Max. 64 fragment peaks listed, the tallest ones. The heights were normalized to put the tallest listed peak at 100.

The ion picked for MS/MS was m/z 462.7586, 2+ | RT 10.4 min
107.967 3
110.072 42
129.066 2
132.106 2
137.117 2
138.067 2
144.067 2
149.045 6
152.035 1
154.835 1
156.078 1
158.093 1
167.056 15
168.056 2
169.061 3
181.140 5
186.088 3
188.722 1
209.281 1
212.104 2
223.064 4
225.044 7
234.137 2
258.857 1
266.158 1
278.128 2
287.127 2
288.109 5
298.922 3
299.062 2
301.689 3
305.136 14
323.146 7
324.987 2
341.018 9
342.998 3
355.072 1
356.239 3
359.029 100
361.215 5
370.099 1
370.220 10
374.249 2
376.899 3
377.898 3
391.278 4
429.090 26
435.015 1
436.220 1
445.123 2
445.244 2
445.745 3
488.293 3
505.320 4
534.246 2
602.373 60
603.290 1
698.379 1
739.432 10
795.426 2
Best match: GQHPNPLR(+6)
Estimated confidence: very strong, 98%
Modifications: a heavy SILAC label on R8; Chemical formula: C33[13C]6H63N15O11; Monoisotopic mass: 923.5033 Da; Mass error: -0.7 ppm; Share of listed intensity explained: 42%; Bonds covered: 5 of 7; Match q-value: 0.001; Measured neutral mass: 923.503 Da; Order not shown by the fragments: G1-Q2, P6-L7
Peak identities: y1 181.140, y3 391.278, y4 505.320, y5 602.373, y5^2 301.689, y6 739.432, y6^2 370.220, b2 186.088, b3 323.146, b5 534.246, y3-17 374.249, y4-17 488.293, b2-17 169.061, b3-18 305.136, a2 158.093, PN internal 212.104, immonium H 110.072

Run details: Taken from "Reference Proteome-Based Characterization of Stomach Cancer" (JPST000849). This sample is of Homo sapiens origin. Digestion: trypsin. Precursors were fragmented using HCD; instrument: Q Exactive.